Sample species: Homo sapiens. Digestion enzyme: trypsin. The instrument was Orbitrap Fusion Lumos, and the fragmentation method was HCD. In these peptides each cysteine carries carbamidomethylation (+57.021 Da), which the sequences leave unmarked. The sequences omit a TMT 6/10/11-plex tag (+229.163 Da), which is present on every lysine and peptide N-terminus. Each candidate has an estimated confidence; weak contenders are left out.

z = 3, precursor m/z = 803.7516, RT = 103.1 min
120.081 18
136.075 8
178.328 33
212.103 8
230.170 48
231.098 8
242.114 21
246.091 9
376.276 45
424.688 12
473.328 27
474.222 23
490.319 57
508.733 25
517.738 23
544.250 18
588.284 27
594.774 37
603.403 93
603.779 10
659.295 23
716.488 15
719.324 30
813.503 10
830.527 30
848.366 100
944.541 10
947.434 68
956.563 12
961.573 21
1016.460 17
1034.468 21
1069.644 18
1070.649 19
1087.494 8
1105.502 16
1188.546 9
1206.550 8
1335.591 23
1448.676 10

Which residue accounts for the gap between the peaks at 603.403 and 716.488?
Difference 113.085, in line with leucine or isoleucine (L/I) (residue mass 113.084).

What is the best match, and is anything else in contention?
AGDDMEVSATELMNILNK
Assignment confidence: firm
Lower-ranked matches: none

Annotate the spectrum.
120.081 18 ?
136.075 8 ?
178.328 33 ?
212.103 8 ?
230.170 48 cleaved tag
231.098 8 internal TE
242.114 21 ?
246.091 9 internal MN
376.276 45 y1
424.688 12 ?
473.328 27 ?
474.222 23 ?
490.319 57 y2
508.733 25 ?
517.738 23 ?
544.250 18 ?
588.284 27 b4
594.774 37 ?
603.403 93 y3
603.779 10 ?
659.295 23 ?
716.488 15 y4
719.324 30 b5
813.503 10 y5-NH3
830.527 30 y5
848.366 100 b6
944.541 10 y6-NH3
947.434 68 b7
956.563 12 ?
961.573 21 y6
1016.460 17 b8-H2O
1034.468 21 b8
1069.644 18 ?
1070.649 19 ?
1087.494 8 b9-H2O
1105.502 16 b9
1188.546 9 b10-H2O
1206.550 8 b10
1335.591 23 b11
1448.676 10 b12

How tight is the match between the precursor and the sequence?
The expected m/z is 803.7517, making the error -0.1 ppm.